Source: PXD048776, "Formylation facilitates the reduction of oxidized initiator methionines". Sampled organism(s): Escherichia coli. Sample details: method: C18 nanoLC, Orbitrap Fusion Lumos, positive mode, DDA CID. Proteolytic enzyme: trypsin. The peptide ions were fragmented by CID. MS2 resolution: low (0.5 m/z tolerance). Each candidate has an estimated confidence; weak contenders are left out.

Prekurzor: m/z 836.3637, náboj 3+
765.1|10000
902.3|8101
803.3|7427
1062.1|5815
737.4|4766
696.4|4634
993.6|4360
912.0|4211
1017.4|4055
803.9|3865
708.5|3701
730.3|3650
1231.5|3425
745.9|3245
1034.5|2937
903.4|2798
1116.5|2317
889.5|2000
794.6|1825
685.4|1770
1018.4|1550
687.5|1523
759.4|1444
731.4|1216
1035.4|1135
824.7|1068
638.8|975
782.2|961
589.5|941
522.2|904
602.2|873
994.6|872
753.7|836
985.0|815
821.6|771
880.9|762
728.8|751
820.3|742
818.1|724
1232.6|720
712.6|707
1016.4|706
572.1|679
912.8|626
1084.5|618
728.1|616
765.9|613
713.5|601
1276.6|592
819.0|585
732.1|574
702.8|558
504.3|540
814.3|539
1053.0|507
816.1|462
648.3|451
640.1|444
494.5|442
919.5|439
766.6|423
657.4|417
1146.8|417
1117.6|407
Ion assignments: 504.3 = b5-H2O+, 522.2 = b5+, 602.2 = y4+, 638.8 = b11++, 657.4 = a6+, 685.4 = b6+, 687.5 = b12-H2O++, 696.4 = b12++, 708.5 = y17+++, 730.3 = y5+, 731.4 = y5+ isotope, 737.4 = y12++, 745.9 = b13++, 765.1 = y19+++, 794.6 = b14-H2O++ or y13++, 803.3 = b14++, 889.5 = b16++, 902.3 = y7+, 903.4 = y7+ isotope, 912.0 = y15++, 919.5 = b8+, 993.6 = y16++, 1016.4 = b9-H2O+, 1017.4 = y8+, 1018.4 = y8+ isotope, 1034.5 = b9+, 1035.4 = b9+ isotope, 1062.1 = y17++, 1116.5 = y9+, 1117.6 = y9+ isotope, 1231.5 = y10+, 1232.6 = y10+ isotope, 1276.6 = b11+
Peptide: VDGLHYFSDNKDVDGDQTYM[Dioxidation]R
Match confidence: highly likely, 85%
Modifications: dioxidation on M20 | Formula: C106H155N29O40S | Theoretical neutral mass: 2506.0707 Da | Matched intensity: 79% | Stretches of unproven order: V1-D2, G3-L4, F7-S8, N10-K11, G15-D16, T18-R21